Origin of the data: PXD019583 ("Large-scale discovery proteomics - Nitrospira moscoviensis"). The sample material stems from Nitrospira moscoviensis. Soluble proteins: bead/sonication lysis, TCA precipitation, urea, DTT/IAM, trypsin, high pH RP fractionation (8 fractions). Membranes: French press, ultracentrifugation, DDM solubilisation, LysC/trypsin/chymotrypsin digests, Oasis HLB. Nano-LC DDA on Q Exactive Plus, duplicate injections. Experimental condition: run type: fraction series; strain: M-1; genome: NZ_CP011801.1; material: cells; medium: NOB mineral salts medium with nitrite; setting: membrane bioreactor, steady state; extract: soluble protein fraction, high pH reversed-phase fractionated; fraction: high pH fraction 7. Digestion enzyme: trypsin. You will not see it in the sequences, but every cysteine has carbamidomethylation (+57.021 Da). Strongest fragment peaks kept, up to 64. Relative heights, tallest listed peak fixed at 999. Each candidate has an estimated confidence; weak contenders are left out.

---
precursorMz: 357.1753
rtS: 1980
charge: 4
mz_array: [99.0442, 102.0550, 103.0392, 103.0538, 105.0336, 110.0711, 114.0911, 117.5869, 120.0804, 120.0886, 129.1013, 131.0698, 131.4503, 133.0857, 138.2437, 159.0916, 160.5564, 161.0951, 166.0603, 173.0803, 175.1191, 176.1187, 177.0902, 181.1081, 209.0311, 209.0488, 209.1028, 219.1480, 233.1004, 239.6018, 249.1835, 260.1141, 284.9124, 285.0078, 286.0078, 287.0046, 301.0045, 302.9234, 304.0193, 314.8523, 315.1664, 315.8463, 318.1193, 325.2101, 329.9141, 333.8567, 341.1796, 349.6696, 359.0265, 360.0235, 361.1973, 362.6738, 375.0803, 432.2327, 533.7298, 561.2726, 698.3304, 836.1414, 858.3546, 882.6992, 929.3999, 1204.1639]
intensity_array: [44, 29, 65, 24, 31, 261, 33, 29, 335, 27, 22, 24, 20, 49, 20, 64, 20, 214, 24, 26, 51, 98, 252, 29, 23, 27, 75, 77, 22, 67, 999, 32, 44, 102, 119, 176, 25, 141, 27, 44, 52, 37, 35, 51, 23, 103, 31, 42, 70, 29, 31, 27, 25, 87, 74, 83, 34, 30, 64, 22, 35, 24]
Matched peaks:
175.12 → y1 +R
361.20 → y2 +W
432.23 → y3 +A
561.27 → y4 +E
698.33 → y5 +H
349.67 → y5^2
858.35 → y6 +C
929.40 → y7 +A
533.73 → y8^2 +H
102.06 → imm(E)
110.07 → imm(H)
120.08 → imm(F)
159.09 → imm(W)
First choice: IFVHACHEAWR
Confidence in the match: 99%
Competing matches: n/a
Mods: only the fixed ones
Error: -3.6 ppm
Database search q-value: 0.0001
Stretches of unproven order: I1-V3